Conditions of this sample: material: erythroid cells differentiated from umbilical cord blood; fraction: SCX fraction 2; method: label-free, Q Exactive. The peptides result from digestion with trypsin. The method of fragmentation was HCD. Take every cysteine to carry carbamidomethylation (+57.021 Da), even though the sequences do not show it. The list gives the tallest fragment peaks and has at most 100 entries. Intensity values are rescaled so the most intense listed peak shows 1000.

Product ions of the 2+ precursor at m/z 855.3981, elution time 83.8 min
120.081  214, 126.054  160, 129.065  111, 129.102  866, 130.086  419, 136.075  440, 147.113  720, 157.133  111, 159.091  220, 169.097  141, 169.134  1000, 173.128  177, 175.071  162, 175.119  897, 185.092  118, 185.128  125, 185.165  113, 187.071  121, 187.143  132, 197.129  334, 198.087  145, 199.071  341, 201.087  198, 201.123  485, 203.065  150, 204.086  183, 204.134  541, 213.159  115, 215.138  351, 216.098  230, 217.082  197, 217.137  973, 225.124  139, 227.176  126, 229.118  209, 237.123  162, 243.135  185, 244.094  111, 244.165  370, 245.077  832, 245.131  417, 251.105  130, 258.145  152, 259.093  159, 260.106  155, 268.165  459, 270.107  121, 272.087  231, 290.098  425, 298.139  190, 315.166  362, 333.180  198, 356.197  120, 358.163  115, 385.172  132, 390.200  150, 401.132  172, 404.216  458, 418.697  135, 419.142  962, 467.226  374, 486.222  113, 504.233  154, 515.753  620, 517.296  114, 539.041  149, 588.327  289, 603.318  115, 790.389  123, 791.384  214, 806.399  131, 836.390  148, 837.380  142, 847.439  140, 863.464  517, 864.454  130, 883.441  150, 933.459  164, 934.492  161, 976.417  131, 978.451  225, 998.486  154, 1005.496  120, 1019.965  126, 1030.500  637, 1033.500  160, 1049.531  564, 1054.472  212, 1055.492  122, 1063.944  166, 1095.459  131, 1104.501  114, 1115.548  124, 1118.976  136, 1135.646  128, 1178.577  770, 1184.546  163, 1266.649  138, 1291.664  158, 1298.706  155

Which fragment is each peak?
419.142 is b4 | 129.102 is y1-H2O | 1178.577 is y11 | 147.113 is y1 | 1049.531 is y10 | 204.134 is y2 | 863.464 is y8 | 404.216 is y4 | 290.098 is b3 | 130.086 is y1-NH3 | 315.166 is y3-H2O | 588.327 is y6 | 272.087 is b3-H2O | 120.081 is immonium F | 333.180 is y3 | 401.132 is b4-H2O | 175.071 is b2 | 934.492 is y9 | 1291.664 is y12 | 358.163 is internal DEI | 517.296 is y5

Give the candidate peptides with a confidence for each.
SSDEIEN(+0.98)AFQALAEGK
How sure: 0.98

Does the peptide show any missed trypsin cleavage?
None were missed.

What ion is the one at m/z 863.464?
The ion y8 gives the peak at m/z 863.464; it corresponds to the last 8 residues (FQALAEGK), charge 1+.

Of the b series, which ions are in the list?
b2, b3 and b4.